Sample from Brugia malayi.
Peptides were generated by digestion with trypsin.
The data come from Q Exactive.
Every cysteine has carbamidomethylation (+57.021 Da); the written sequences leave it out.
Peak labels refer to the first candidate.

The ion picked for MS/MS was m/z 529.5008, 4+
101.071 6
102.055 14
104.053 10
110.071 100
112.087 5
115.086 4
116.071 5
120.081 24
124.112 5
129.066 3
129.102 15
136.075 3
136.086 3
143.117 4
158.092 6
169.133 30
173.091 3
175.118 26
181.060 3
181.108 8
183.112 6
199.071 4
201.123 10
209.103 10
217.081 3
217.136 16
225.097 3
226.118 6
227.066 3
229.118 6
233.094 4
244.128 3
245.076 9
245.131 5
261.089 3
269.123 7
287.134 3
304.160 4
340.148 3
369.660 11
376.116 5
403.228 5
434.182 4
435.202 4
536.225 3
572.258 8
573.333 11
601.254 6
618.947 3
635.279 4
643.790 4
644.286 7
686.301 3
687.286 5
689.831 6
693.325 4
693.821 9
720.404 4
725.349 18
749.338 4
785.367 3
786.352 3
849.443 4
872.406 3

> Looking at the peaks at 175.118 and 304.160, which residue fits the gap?
Taking the difference yields 129.042, in agreement with glutamate (E), residue mass 129.043.

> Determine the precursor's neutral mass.
Mass (neutral) 2113.974 Da, computed as (m/z − 1.00728) × 4.

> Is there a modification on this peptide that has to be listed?
No, there is none to report.

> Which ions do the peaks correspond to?
110.071 imm(H), 175.118 y1, 217.136 a2, 102.055 imm(E), 104.053 imm(M), 201.123 int(DL-CO), 245.076 int(ED), 572.258 y4, 101.071 imm(Q), 158.092 y1-NH3, 229.118 int(DL), 112.087 imm(R-NH3), 245.131 b2, 376.116 int(MED), 693.325 y11++, 233.094 int(ME-CO), 304.160 y2, 643.790 y10++, 435.202 y3, 635.279 y10-NH3++, 227.066 int(ED-H2O), 686.301 y5, 287.134 y2-NH3, 217.081 int(ED-CO), 244.128 int(DK), 261.089 int(ME), 785.367 y6

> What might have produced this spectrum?
#1 LMEDLQVEEDKVNHMER - 0.99
Likely also present: HAEREDEFGLVER, charge 3, m/z 529.59; its peaks: 209.103 b2, 403.228 y3, 573.333 y5, 720.404 y6, 849.443 y7